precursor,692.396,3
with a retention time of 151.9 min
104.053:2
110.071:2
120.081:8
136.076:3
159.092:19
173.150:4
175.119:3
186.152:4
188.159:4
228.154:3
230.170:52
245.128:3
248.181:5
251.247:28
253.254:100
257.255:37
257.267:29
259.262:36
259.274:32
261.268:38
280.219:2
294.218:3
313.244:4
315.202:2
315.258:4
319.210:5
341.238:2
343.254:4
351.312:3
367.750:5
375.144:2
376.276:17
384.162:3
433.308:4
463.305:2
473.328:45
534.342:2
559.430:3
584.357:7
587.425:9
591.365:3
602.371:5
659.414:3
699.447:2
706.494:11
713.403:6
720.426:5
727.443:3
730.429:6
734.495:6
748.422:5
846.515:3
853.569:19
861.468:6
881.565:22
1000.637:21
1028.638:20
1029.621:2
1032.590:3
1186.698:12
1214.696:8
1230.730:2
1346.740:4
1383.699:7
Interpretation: [+229.1629]-K[+229.1629]FFFWMQEPK[+229.1629] (confidence 99%)
Modifications: a TMT 6/10/11-plex tag on the N-terminus, a TMT 6/10/11-plex tag on K1 and a TMT 6/10/11-plex tag on K10; Explained intensity: 40%; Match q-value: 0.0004; Taxon: Mytilus galloprovincialis; Order taken from the database: none
Matched peaks: immonium M 104.053, immonium F 120.081, immonium W 159.092, whole tag 230.170, b1++ 294.218, b2++ 367.750, y1 376.276, y2 473.328, a1 559.430, y3-H2O 584.357, b1 587.425, y3 602.371, a2 706.494, y4-NH3 713.403, y4 730.429, b2 734.495, a3 853.569, y5 861.468, b3 881.565, a4 1000.637, b4 1028.638

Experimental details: Organism of origin: Mytilus galloprovincialis. Sample conditions: material: oocytes; multiplexed conditions: seawater control, DMSO 1.5 M, ethylene glycol 1.5 M, each cryoprotectant with flash freezing or monitored slow freezing; fraction: 8. The proteins underwent trypsin digestion. Acquired on LTQ Orbitrap Elite.